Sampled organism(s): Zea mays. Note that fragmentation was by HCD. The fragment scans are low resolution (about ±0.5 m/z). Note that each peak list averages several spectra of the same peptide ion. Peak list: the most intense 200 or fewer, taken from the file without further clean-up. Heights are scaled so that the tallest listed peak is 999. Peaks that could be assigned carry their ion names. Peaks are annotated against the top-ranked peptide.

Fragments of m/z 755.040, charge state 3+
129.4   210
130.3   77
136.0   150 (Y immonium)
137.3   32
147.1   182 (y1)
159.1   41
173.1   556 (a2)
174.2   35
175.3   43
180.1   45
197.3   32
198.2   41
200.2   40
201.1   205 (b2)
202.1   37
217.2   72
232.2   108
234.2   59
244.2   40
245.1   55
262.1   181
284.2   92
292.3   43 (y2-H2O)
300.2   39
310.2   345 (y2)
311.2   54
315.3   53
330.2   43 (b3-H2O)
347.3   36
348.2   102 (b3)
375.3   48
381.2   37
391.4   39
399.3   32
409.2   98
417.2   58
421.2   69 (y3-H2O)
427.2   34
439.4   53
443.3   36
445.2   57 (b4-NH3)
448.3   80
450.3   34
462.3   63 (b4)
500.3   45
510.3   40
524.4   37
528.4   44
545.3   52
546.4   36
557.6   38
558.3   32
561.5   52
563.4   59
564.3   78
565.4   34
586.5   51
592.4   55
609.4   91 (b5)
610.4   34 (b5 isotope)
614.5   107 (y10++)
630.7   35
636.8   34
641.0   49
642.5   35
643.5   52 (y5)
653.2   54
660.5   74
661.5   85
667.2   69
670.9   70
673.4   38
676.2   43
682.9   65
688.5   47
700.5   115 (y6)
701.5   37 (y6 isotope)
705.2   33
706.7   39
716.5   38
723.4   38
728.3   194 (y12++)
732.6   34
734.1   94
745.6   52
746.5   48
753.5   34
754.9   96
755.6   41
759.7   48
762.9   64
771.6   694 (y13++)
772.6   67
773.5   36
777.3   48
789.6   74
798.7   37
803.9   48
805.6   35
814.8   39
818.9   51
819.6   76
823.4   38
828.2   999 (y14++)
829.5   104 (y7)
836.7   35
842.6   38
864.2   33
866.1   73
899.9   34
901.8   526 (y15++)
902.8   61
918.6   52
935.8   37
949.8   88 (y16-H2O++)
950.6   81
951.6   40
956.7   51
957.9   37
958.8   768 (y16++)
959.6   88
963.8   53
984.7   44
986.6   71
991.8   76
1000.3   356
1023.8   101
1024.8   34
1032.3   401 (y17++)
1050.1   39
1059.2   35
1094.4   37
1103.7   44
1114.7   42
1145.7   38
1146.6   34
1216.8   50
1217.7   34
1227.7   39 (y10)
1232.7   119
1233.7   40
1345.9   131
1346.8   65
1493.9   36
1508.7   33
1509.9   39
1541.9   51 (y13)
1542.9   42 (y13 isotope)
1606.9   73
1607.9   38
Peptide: SLM[Oxidation]NFLSNILREEGGFEYK 0.99
Mods: oxidation on M3
Chemical formula: C101H155N25O32S
Monoisotopic mass: 2262.0991 Da
Intensity explained: 47%
Bond coverage: 12 of 18
Residues the ladder does not order: S1-L2, N8-I9, L10-E12, G15-E17